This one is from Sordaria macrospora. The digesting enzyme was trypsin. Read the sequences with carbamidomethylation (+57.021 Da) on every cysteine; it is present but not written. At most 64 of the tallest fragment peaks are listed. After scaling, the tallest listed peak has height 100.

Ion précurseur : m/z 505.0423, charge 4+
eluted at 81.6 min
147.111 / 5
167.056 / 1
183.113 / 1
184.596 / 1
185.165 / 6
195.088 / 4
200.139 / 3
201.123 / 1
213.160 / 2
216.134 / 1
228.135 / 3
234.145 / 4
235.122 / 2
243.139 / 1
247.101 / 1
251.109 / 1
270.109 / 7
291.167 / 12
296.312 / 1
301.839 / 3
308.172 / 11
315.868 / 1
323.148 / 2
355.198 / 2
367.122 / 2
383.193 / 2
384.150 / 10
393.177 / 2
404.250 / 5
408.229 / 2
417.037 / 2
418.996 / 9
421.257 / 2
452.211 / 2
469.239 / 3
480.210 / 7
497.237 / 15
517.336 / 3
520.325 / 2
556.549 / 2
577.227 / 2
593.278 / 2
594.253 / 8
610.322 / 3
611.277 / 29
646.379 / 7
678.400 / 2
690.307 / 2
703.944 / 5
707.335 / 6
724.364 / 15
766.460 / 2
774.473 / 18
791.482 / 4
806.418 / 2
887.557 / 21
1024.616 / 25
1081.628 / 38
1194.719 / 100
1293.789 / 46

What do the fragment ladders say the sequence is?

Neutral mass 2016.140 Da (precursor m/z 505.0423, 4+).

Reading the y ions from the C-terminus, with water plus a proton (19.018) as the start:
y1 147.111: +128.093 = K
y2 234.145: +87.034 = S
y3 291.167: +57.022 = G
y4 404.250: +113.083 = L/I
y5 517.336: +113.086 = L/I
y6 646.379: +129.043 = E
y7 774.473: +128.094 = K
y8 887.557: +113.084 = L/I
y9 1024.616: +137.059 = H
y10 1081.628: +57.012 = G
y11 1194.719: +113.091 = L/I
y12 1293.789: +99.070 = V
Step from the last y ion to MH+: 723.36 = residues not identified by this step

From a start of one proton (1.007), the b ions read from the N-terminal end:
b(n) 384.150: +383.143 = residues not identified by this step
b(n) 497.237: +113.087 = L/I
b(n) 611.277: +114.040 = N
b(n) 724.364: +113.087 = L/I

Result: [383.143]LNLVLGHLKELLGSK, incomplete where a mass is shown. Each L may be isoleucine.

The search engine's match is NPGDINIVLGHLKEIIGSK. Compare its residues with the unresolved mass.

383.143: NPGD, 383.144 by calculation
Calculated mass 2016.137 Da; observed 2016.140 Da.

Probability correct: 99%
Interpreted peaks: y1 +K 147.11 | y2 +S 234.15 | y3 +G 291.17 | y4 +I 404.25 | y5 +I 517.34 | y6 +E 646.38 | y7 +K 774.47 | y8 +L 887.56 | y9 +H 1024.62 | y10 +G 1081.63 | y11 +L 1194.72 | y12 +V 1293.79 | y13++ +I 703.94 | b4 384.15 | b5 +I 497.24 | b6 +N 611.28 | b7 +I 724.36 | y2-H2O 216.13 | b4-NH3 367.12 | b5-NH3 480.21 | b6-NH3 594.25 | b7-NH3 707.34 | a5 469.24 | IV-CO internal 185.17 | GH internal 195.09 | IN-CO internal 200.14 | IV internal 213.16 | IN internal 228.14 | PGD internal 270.11 | LGH internal 308.17 | PGDI internal 383.19 | LGHL internal 421.26 | PGDINI internal 610.32